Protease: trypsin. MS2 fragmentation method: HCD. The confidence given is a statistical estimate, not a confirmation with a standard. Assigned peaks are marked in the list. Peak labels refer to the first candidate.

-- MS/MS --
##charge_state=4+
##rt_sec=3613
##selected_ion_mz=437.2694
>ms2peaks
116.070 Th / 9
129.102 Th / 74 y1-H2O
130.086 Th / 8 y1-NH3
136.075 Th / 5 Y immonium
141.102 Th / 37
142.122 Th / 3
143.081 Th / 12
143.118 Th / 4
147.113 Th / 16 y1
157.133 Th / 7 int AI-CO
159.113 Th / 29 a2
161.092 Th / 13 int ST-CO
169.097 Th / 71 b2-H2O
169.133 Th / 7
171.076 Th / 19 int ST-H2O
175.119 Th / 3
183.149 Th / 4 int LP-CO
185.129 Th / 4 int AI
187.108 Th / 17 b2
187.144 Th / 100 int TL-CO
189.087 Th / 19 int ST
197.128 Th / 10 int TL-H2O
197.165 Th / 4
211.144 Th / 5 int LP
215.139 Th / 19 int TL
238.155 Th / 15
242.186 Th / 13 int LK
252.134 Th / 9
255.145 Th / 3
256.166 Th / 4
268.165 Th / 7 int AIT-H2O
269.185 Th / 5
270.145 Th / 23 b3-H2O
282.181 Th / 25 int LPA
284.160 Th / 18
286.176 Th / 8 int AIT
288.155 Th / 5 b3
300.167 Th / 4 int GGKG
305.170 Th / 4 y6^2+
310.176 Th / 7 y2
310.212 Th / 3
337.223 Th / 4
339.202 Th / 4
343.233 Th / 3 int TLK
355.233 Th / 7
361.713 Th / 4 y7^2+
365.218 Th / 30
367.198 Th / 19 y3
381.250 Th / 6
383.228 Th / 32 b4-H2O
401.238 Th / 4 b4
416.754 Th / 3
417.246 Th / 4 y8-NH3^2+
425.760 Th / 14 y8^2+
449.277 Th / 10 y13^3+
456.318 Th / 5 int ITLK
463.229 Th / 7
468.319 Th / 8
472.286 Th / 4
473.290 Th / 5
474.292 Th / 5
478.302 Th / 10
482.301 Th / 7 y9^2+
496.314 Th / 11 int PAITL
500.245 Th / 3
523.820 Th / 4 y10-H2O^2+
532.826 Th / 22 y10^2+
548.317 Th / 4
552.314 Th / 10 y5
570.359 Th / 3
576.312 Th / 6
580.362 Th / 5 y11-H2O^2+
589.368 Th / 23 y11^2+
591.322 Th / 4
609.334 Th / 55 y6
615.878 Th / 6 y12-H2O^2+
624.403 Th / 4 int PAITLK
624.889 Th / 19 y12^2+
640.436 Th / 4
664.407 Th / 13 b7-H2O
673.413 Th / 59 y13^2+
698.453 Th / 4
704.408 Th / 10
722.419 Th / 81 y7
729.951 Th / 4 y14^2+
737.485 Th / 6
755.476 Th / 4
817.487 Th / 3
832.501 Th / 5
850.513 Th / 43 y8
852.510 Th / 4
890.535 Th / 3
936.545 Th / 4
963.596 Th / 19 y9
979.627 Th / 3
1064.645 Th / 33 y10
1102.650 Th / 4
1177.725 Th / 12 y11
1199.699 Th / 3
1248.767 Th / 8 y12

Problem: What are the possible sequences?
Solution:
  VSTLPAITLKLGGKGYK: 0.99